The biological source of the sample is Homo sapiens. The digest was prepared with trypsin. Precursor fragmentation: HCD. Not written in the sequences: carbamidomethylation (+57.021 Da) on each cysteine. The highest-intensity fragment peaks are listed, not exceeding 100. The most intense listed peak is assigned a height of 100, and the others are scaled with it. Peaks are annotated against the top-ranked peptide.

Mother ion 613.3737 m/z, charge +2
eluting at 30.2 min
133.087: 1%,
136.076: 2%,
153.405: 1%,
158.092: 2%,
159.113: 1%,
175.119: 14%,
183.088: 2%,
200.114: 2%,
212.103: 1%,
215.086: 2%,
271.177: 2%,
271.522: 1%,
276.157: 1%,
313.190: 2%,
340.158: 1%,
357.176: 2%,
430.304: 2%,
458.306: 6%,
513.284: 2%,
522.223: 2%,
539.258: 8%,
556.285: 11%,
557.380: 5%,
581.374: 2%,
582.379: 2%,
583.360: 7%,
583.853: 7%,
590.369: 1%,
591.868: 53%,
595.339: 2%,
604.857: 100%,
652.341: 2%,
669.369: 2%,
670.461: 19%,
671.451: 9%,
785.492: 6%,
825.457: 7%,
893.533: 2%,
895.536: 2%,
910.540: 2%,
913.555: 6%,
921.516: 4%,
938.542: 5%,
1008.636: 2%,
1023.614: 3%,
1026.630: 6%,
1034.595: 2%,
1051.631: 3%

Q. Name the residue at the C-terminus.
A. Residue: arginine (R).

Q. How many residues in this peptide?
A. It has 10 residues.

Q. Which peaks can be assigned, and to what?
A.
- 175.12: y1
- 458.31: y4
- 557.38: y5
- 670.46: y6
- 785.49: y7
- 913.56: y8
- 1026.63: y9
- 200.11: b1
- 556.29: b4
- 669.37: b5
- 825.46: b7
- 938.54: b8
- 1051.63: b9
- 158.09: y1-NH3
- 271.18: y2-NH3
- 895.54: y8-H2O
- 539.26: b4-NH3
- 652.34: b5-NH3
- 921.52: b8-NH3
- 1034.60: b9-NH3
- 604.86: precursor-NH3++
- 357.18: internal-IQD

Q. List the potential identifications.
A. (carb)-RIQDIVGILR
Confidence: 99%

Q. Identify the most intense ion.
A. The ion precursor-NH3++ accounts for m/z 604.857: the whole peptide after loss of ammonia.